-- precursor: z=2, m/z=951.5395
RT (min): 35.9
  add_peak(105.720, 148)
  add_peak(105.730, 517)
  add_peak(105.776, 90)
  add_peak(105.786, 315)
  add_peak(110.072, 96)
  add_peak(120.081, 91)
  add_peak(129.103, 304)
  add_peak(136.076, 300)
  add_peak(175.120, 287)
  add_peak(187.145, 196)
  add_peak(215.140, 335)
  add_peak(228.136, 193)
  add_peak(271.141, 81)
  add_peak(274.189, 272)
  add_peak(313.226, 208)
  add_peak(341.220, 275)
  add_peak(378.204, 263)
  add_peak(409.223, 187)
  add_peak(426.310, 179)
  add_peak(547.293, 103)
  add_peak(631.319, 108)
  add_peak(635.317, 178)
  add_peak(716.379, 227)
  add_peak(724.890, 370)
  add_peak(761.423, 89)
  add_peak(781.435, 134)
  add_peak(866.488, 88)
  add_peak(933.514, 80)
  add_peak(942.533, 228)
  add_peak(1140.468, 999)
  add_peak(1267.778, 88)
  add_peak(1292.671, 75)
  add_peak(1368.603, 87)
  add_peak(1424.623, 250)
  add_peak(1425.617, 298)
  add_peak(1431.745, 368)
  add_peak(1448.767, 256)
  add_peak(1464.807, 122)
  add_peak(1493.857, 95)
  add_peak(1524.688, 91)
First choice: GIGLLPGSGLVFRPEYAR (0.90)
Modified residues: none
Elemental formula: C88H140N24O23
Monoisotopic mass: 1901.0523 Da
Share of listed intensity explained: 40%
Bond coverage: 7 of 17
Protein: Hydrogenase expression/formation protein HypD (hypD, Q72F89)
Order taken from the database: G1-I2, P6-R13, P14-E15, Y16-A17
Peak identities:
120.081 → Imm-F
136.076 → Imm-Y
175.120 → y1
228.136 → b3
313.226 → a4
341.220 → b4
409.223 → y3
635.317 → y5
716.379 → y13-NH3++
724.890 → y13++
781.435 → y14++
866.488 → y16++
942.533 → prec-H2O++
1431.745 → y13-NH3
1448.767 → y13
1493.857 → b15

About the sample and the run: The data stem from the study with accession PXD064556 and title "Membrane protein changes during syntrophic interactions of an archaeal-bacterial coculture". Species listed for the study: Nitratidesulfovibrio vulgaris str. Hildenborough and Methanococcus maripaludis S2. The sample: material: whole cells; medium: CCMA medium, anaerobic, 37 °C; time: stationary phase. The peptides come from proteins digested with trypsin. Run on Orbitrap Exploris 480, fragmented with HCD.